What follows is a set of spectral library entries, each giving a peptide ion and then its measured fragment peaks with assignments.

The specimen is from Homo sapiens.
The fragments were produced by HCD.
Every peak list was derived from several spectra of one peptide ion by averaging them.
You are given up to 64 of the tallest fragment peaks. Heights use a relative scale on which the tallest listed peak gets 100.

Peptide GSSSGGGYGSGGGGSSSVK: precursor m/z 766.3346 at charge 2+
MZ 101.071, intensity 5
MZ 110.071, intensity 19
MZ 117.066, intensity 5, ann a2
MZ 129.066, intensity 7
MZ 129.102, intensity 6, ann y1-H2O
MZ 130.086, intensity 5, ann y1-NH3
MZ 136.076, intensity 34, ann imm(Y)
MZ 145.061, intensity 15, ann b2
MZ 147.076, intensity 4, ann SS-CO internal
MZ 147.113, intensity 13, ann y1
MZ 157.061, intensity 11, ann SS-H2O internal
MZ 169.061, intensity 8
MZ 175.071, intensity 4, ann SS internal
MZ 175.119, intensity 7
MZ 184.072, intensity 4, ann SGG-H2O internal
MZ 186.087, intensity 16
MZ 193.097, intensity 5
MZ 195.088, intensity 4
MZ 196.071, intensity 11
MZ 202.082, intensity 7, ann SGG internal
MZ 214.082, intensity 21, ann b3-H2O
MZ 225.098, intensity 5
MZ 226.082, intensity 7
MZ 244.092, intensity 13
MZ 246.181, intensity 5, ann y2
MZ 256.093, intensity 4
MZ 258.156, intensity 7
MZ 259.104, intensity 8, ann SGGG internal
MZ 271.103, intensity 7
MZ 283.104, intensity 11
MZ 301.114, intensity 19, ann b4-H2O
MZ 307.140, intensity 7
MZ 322.155, intensity 4
MZ 328.125, intensity 6
MZ 333.213, intensity 10, ann y3
MZ 340.125, intensity 8
MZ 358.136, intensity 6, ann b5-H2O
MZ 394.172, intensity 6
MZ 395.151, intensity 5
MZ 397.146, intensity 7
MZ 420.245, intensity 10, ann y4
MZ 454.169, intensity 7
MZ 461.178, intensity 5
MZ 472.179, intensity 7, ann b7-H2O
MZ 507.277, intensity 6, ann y5
MZ 564.299, intensity 7, ann y6
MZ 617.233, intensity 6
MZ 621.320, intensity 11, ann y7
MZ 635.243, intensity 7, ann b8-H2O
MZ 678.342, intensity 18, ann y8
MZ 701.358, intensity 31
MZ 702.359, intensity 49
MZ 735.363, intensity 43, ann y9
MZ 748.325, intensity 6
MZ 757.325, intensity 5, ann parent-H2O^2
MZ 822.395, intensity 33, ann y10
MZ 861.404, intensity 11, ann y11-H2O
MZ 879.416, intensity 100, ann y11
MZ 1042.478, intensity 25, ann y12
MZ 1099.499, intensity 21, ann y13
MZ 1156.521, intensity 21, ann y14
MZ 1213.542, intensity 25, ann y15
MZ 1300.574, intensity 4, ann y16
MZ 1301.579, intensity 4, ann y16 13C
Probability: 99%

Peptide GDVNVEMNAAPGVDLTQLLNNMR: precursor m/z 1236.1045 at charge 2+
MZ 120.081, intensity 56
MZ 129.102, intensity 16
MZ 136.076, intensity 29
MZ 141.102, intensity 6, ann AP-CO internal
MZ 147.112, intensity 9
MZ 155.081, intensity 15, ann PG internal
MZ 169.097, intensity 8, ann AP internal
MZ 175.119, intensity 20, ann y1
MZ 177.102, intensity 7
MZ 186.124, intensity 49, ann VN-CO internal
MZ 201.123, intensity 7
MZ 205.097, intensity 7
MZ 214.119, intensity 34, ann VN internal
MZ 217.098, intensity 5
MZ 233.129, intensity 13
MZ 319.142, intensity 5
MZ 331.142, intensity 7
MZ 348.165, intensity 8
MZ 361.138, intensity 7
MZ 369.178, intensity 20, ann PGVD internal
MZ 388.159, intensity 9, ann MNAA internal
MZ 389.182, intensity 19
MZ 390.194, intensity 7
MZ 420.203, intensity 11, ann y3
MZ 447.220, intensity 13
MZ 534.250, intensity 55, ann y4
MZ 647.333, intensity 37, ann y5
MZ 735.890, intensity 6, ann y13^2
MZ 760.416, intensity 16, ann y6
MZ 874.464, intensity 18
MZ 888.473, intensity 13, ann y7
MZ 989.512, intensity 23
MZ 1102.606, intensity 32, ann y9
MZ 1103.590, intensity 15
MZ 1217.634, intensity 22, ann y10
MZ 1470.777, intensity 100, ann y13
MZ 1541.812, intensity 19, ann y14
Probability: 99%

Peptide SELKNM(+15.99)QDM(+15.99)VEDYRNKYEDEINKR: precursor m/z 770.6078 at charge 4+
MZ 217.082, intensity 100, ann b2
MZ 227.175, intensity 25
MZ 242.186, intensity 26, ann LK internal
MZ 246.109, intensity 14
MZ 262.085, intensity 10, ann NM(+15.99) internal
MZ 330.163, intensity 9, ann b3
MZ 417.257, intensity 17, ann y3
MZ 481.716, intensity 10, ann b8^2
MZ 530.341, intensity 23, ann y4
MZ 533.761, intensity 12, ann y8^2
MZ 543.277, intensity 38, ann y12^3
MZ 572.300, intensity 10, ann b5
MZ 659.385, intensity 45, ann y5
MZ 700.840, intensity 14
MZ 701.093, intensity 10
MZ 716.588, intensity 11, ann y22^4
MZ 716.838, intensity 17, ann y22^4 13C
MZ 717.091, intensity 12, ann y22^4 13C2
MZ 734.348, intensity 12
MZ 738.394, intensity 51
MZ 738.606, intensity 10
MZ 738.881, intensity 45
MZ 739.110, intensity 14
MZ 739.372, intensity 22
MZ 746.351, intensity 19
MZ 750.354, intensity 16
MZ 750.601, intensity 18
MZ 750.850, intensity 17
MZ 753.332, intensity 8
MZ 754.611, intensity 32, ann parent-CH4SO^4
MZ 754.858, intensity 61, ann parent-CH4SO^4 13C
MZ 755.108, intensity 45, ann parent-CH4SO^4 13C2
MZ 766.357, intensity 14, ann parent-NH3^4
MZ 766.599, intensity 14, ann parent-NH3^4 13C
MZ 774.410, intensity 42, ann y6
MZ 805.898, intensity 9, ann y12-NH3^2
MZ 806.387, intensity 15, ann y12-NH3^2 13C
MZ 814.414, intensity 84, ann y12^2
MZ 848.047, intensity 10
MZ 853.395, intensity 15
MZ 863.400, intensity 9
MZ 871.925, intensity 29, ann y13^2
MZ 874.730, intensity 17, ann y20^3
MZ 890.406, intensity 8
MZ 896.093, intensity 13
MZ 896.425, intensity 25
MZ 903.452, intensity 37, ann y7
MZ 917.426, intensity 15, ann y21^3
MZ 927.435, intensity 11, ann y14-H2O^2
MZ 927.938, intensity 15, ann y14-NH3^2
MZ 928.439, intensity 19, ann y14-NH3^2 13C
MZ 933.779, intensity 12
MZ 936.448, intensity 58, ann y14^2
MZ 955.114, intensity 13, ann y22^3
MZ 962.422, intensity 11, ann b8
MZ 969.434, intensity 10
MZ 985.982, intensity 40, ann y15^2
MZ 1027.493, intensity 17, ann y16-CH4SO^2
MZ 1059.489, intensity 16, ann y16^2
MZ 1066.512, intensity 24, ann y8
MZ 1085.008, intensity 13
MZ 1117.513, intensity 14
MZ 1172.520, intensity 9, ann y18-NH3^2
MZ 1181.544, intensity 9
Probability: 99%

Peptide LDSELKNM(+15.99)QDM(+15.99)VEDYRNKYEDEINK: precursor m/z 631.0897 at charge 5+
MZ 217.082, intensity 13
MZ 226.119, intensity 5
MZ 229.118, intensity 19, ann b2
MZ 242.186, intensity 8
MZ 243.136, intensity 3, ann y4-H2O^2
MZ 244.129, intensity 3, ann y2-NH3
MZ 261.156, intensity 12, ann y2
MZ 270.181, intensity 44
MZ 288.203, intensity 3
MZ 292.165, intensity 3
MZ 293.113, intensity 3
MZ 314.098, intensity 8, ann DSE-H2O internal
MZ 330.166, intensity 2, ann SEL internal
MZ 332.109, intensity 5, ann DSE internal
MZ 359.240, intensity 9
MZ 374.239, intensity 4, ann y3
MZ 404.226, intensity 2
MZ 427.183, intensity 2, ann b4-H2O
MZ 433.245, intensity 4
MZ 458.309, intensity 7
MZ 491.245, intensity 10, ann y11^3
MZ 503.281, intensity 6, ann y4
MZ 546.234, intensity 6
MZ 562.296, intensity 3
MZ 575.298, intensity 5
MZ 587.351, intensity 4
MZ 618.308, intensity 5, ann y5
MZ 633.284, intensity 3
MZ 634.288, intensity 4
MZ 662.308, intensity 5
MZ 701.395, intensity 15
MZ 715.831, intensity 3
MZ 716.083, intensity 2
MZ 727.844, intensity 3, ann y11-NH3^2
MZ 728.343, intensity 4, ann y11-NH3^2 13C
MZ 730.327, intensity 3, ann y6-NH3
MZ 736.361, intensity 20, ann y11^2
MZ 746.349, intensity 3
MZ 747.350, intensity 8, ann y6
MZ 793.874, intensity 8, ann y12^2
MZ 820.354, intensity 6
MZ 830.436, intensity 25
MZ 844.052, intensity 2
MZ 849.392, intensity 3, ann y13-H2O^2
MZ 849.887, intensity 4, ann y13-NH3^2
MZ 858.396, intensity 15, ann y13^2
MZ 865.387, intensity 3, ann y20^3
MZ 876.400, intensity 2
MZ 881.747, intensity 3
MZ 899.413, intensity 3, ann y14-NH3^2
MZ 903.083, intensity 3, ann y21^3
MZ 903.414, intensity 7, ann y21^3 13C
MZ 907.930, intensity 11, ann y14^2
MZ 910.411, intensity 4, ann y7
MZ 949.415, intensity 4
MZ 949.949, intensity 2
MZ 950.431, intensity 2
MZ 976.472, intensity 2
MZ 981.445, intensity 5, ann y15^2
MZ 993.499, intensity 100
MZ 1006.958, intensity 3, ann y16-CH4SO^2
MZ 1038.960, intensity 3, ann y16^2
MZ 1062.486, intensity 4
MZ 1149.588, intensity 7
Probability: 99%

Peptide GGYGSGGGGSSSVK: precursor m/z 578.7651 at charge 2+
MZ 84.045, intensity 2
MZ 84.081, intensity 2, ann imm(K-NH3)
MZ 86.097, intensity 1
MZ 101.071, intensity 2
MZ 110.072, intensity 8
MZ 115.050, intensity 1, ann b2
MZ 117.066, intensity 1, ann GS-CO internal
MZ 120.081, intensity 1
MZ 129.066, intensity 2
MZ 129.102, intensity 6, ann y1-H2O
MZ 130.086, intensity 6, ann y1-NH3
MZ 136.076, intensity 100, ann imm(Y)
MZ 145.060, intensity 4, ann GS internal
MZ 147.077, intensity 2, ann SS-CO internal
MZ 147.113, intensity 6, ann y1
MZ 157.061, intensity 4, ann SS-H2O internal
MZ 158.093, intensity 2
MZ 175.071, intensity 2, ann SS internal
MZ 175.119, intensity 2
MZ 184.071, intensity 3, ann GSG-H2O internal
MZ 193.097, intensity 6, ann GY-CO internal
MZ 195.087, intensity 2
MZ 196.072, intensity 1
MZ 202.082, intensity 1, ann GSG internal
MZ 214.082, intensity 2
MZ 221.092, intensity 6, ann GY internal
MZ 225.098, intensity 2
MZ 241.092, intensity 2
MZ 246.181, intensity 1, ann y2
MZ 259.103, intensity 2, ann GSGG internal
MZ 260.103, intensity 2, ann b3-H2O
MZ 278.114, intensity 6, ann b3
MZ 290.114, intensity 1
MZ 302.113, intensity 3
MZ 307.140, intensity 1, ann a4
MZ 333.213, intensity 3, ann y3
MZ 335.134, intensity 3, ann b4
MZ 376.161, intensity 2
MZ 394.173, intensity 3
MZ 402.694, intensity 1, ann y10-H2O^2
MZ 404.156, intensity 1, ann b5-H2O
MZ 420.245, intensity 5, ann y4
MZ 431.206, intensity 5, ann y11-H2O^2
MZ 507.280, intensity 2, ann y5
MZ 561.264, intensity 1
MZ 564.298, intensity 2, ann y6
MZ 621.320, intensity 8, ann y7
MZ 678.343, intensity 13, ann y8
MZ 735.363, intensity 25, ann y9
MZ 804.380, intensity 1, ann y10-H2O
MZ 822.396, intensity 16, ann y10
MZ 861.402, intensity 3, ann y11-H2O
MZ 879.415, intensity 23, ann y11
Probability: 99%